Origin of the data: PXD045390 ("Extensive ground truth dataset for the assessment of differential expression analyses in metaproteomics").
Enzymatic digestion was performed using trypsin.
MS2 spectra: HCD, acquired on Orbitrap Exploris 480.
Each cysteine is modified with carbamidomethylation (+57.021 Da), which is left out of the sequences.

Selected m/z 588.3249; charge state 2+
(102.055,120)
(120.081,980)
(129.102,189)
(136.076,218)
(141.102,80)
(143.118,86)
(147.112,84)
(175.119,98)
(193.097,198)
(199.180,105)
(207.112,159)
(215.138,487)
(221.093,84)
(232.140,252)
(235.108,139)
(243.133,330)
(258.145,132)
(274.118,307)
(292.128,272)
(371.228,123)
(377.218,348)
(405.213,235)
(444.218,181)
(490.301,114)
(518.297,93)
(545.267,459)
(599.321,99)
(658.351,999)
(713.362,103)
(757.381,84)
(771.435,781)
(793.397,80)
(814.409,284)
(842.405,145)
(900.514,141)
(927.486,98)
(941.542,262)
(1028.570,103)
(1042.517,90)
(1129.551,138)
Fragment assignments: 658.351 [y6] | 120.081 [imm(F)] | 771.435 [y7] | 215.138 [int IT] | 545.267 [y5] | 377.218 [y7-H2O++] | 274.118 [b3-H2O] | 292.128 [b3] | 941.542 [y9] | 232.140 [y2] | 405.213 [b4] | 444.218 [y4] | 207.112 [a2] | 235.108 [b2] | 258.145 [int SGL] | 371.228 [int SGLI] | 490.301 [a5] | 1028.570 [y10] | 175.119 [y1] | 518.297 [b5]
Assignment: FSGLIITPDGR (secure, 99%)
Modifications: none
Calculated monoisotopic mass: 1174.6346 Da
Precursor error: +0.5 ppm
Intensity explained: 70%
Bond coverage: 9 of 10
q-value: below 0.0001
Neutral mass: 1174.635 Da
Likely also present: LEAAFTSDLGGYDKFK (3+), giving 147.112 [y1] | 243.133 [b2] | 814.409 [y7] | 927.486 [y8] | 1042.517 [y9] | 1129.551 [y10]